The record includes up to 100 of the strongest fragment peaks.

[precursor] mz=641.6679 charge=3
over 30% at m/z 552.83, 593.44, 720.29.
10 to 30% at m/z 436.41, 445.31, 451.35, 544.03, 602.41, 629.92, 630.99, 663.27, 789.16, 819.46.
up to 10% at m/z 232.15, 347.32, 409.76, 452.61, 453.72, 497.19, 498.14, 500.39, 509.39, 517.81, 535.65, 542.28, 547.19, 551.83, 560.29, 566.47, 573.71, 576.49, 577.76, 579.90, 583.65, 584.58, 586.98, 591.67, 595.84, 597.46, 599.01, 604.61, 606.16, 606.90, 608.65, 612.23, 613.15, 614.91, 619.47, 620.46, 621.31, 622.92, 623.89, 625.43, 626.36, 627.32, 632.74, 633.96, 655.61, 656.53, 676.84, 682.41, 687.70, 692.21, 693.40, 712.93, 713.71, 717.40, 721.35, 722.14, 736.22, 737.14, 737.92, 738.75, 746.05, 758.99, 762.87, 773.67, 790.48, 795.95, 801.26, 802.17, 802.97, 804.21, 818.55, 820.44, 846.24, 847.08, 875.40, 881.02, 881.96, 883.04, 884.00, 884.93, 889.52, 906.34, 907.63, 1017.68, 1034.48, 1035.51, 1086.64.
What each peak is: {"y2": 232.15, "y5": 560.29, "y6": 663.27, "y7": 720.29, "y8": 819.46, "y9": 906.34, "y10": 1034.48, "b4": 717.40, "b5": 818.55, "b6": 889.52, "b8 2+": 552.83, "b9 2+": 602.41, "b13 2+": 789.16, "y5-H2O": 542.28, "b8-H2O 2+": 544.03, "b9-H2O 2+": 593.44, "y7 13C": 721.35, "y8 13C": 820.44, "y10 13C": 1035.51}
Peptide: (tmtpro)-EILGTAQSVGCNVDGR
Confidence: very strong
Competing matches: none found
Formula: C73[13C]7H136N22[15N]2O28S; Calculated mass: 1921.9852 Da; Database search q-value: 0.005; Source protein: Large ribosomal subunit protein uL11 (Rpl12, P35979); Location: 131-146; Order taken from the database: E1-G4, N12-V13, G15-R16

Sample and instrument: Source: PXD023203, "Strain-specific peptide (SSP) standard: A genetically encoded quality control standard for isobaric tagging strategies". Source organism: Mus musculus. Sample conditions: material: liver; mixed channels: liver from 8 mouse strains (129S1/SvImJ, A/J, C57BL/6J, CAST/EiJ, NOD/ShiLtJ, NZO/HlLtJ, PWK/PhJ, WSB/EiJ). Enzymatic digestion was performed using trypsin. Fragmentation: CID; instrument: Orbitrap Eclipse. The fragment scans are low resolution (about ±0.5 m/z).